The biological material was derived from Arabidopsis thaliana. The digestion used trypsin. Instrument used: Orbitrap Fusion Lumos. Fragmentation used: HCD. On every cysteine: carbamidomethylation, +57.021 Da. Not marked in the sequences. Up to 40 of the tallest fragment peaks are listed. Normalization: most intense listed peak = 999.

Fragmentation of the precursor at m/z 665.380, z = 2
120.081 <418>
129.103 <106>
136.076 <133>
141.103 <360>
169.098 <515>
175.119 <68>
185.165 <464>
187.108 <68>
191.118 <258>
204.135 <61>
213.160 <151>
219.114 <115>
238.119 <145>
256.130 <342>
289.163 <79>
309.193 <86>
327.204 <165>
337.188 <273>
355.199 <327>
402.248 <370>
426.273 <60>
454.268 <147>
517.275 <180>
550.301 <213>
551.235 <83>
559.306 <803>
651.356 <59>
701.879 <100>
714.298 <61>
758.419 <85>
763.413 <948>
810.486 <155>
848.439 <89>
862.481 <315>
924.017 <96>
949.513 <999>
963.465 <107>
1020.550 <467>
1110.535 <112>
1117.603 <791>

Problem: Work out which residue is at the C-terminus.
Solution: Arginine (R).

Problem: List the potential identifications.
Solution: LVPASVVFDLGGR (confidence 99%)

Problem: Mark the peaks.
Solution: 949.513 y9, 763.413 y7, 559.306 y11 2+, 1117.603 y11, 169.098 int PA, 1020.550 y10, 185.165 a2, 120.081 imm. F, 402.248 y4, 141.103 int PA-CO, 256.130 int PAS, 355.199 int VPAS, 862.481 y8, 550.301 y11-H2O 2+, 517.275 y5, 213.160 b2, 454.268 int PASVV, 238.119 int PAS-H2O, 289.163 y3, 187.108 int SV, 175.119 y1